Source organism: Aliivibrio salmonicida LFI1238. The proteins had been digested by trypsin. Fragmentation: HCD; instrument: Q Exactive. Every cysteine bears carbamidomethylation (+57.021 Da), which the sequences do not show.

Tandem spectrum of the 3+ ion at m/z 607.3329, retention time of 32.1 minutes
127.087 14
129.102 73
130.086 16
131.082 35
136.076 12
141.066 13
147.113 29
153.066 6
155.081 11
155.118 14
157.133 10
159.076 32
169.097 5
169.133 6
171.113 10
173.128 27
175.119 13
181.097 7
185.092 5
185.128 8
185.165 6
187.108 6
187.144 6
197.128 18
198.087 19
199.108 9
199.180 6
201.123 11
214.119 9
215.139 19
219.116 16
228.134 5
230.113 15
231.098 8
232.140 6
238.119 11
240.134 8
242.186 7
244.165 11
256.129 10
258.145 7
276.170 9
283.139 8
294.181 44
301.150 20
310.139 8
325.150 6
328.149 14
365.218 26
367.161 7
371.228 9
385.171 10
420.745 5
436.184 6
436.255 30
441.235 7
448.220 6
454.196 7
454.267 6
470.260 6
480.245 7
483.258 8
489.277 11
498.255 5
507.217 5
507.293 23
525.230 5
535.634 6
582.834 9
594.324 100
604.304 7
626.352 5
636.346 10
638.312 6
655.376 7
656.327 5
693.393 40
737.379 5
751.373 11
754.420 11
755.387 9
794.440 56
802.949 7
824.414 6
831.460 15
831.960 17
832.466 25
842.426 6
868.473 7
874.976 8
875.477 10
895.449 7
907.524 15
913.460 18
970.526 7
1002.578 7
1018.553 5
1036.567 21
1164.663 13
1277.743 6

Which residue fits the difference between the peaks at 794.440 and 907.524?
For a gap of 113.084, the match is leucine or isoleucine (L/I), with residue mass 113.084.

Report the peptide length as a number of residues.
Residues: 18.

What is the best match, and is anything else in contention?
1. ASGPTEIKEITVSAAAFK, probability 0.99

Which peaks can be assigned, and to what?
{"y1+": 147.113, "y2+": 294.181, "y3+": 365.218, "y4+": 436.255, "y5+": 507.293, "y6+": 594.324, "y7+": 693.393, "y8+": 794.440, "y9+": 907.524, "y9++": 454.267, "y10+": 1036.567, "y11+": 1164.663, "y11++": 582.834, "y12+": 1277.743, "y14++": 754.420, "y15++": 802.949, "y15+++": 535.634, "y16++": 831.460, "y17++": 874.976, "b2+": 159.076, "b7+": 656.327, "b9+": 913.460, "y1-H2O+": 129.102, "y1-NH3+": 130.086, "y2-H2O+": 276.170, "y10-H2O+": 1018.553, "b2-H2O+": 141.066, "b3-H2O+": 198.087, "b6-H2O+": 525.230, "b7-H2O+": 638.312, "b9-H2O+": 895.449, "b16-NH3++": 755.387, "a2+": 131.082, "int(GP-CO)": 127.087, "int(GP)": 155.081, "int(VS-H2O)": 169.097, "int(PT-CO)": 171.113, "int(TV-CO)": 173.128, "int(PT-H2O)": 181.097, "int(VS)": 187.108, "int(IT-CO)": 187.144, "int(IT-H2O)": 197.128, "int(PT)": 199.108, "int(TV)": 201.123, "int(AAA)": 214.119, "int(IT)": 215.139, "int(SAA)": 230.113, "int(TE)": 231.098, "int(GPT-H2O)": 238.119, "int(KE-H2O)": 240.134, "int(IK)": 242.186, "int(GPT)": 256.129, "int(KE)": 258.145, "int(SAAA)": 301.150, "int(PTE-H2O)": 310.139, "int(PTE)": 328.149, "int(EIK)": 371.228, "int(GPTE)": 385.171, "int(PTEI)": 441.235, "y16++ iso1": 831.960, "y16++ iso2": 832.466, "y17++ iso1": 875.477}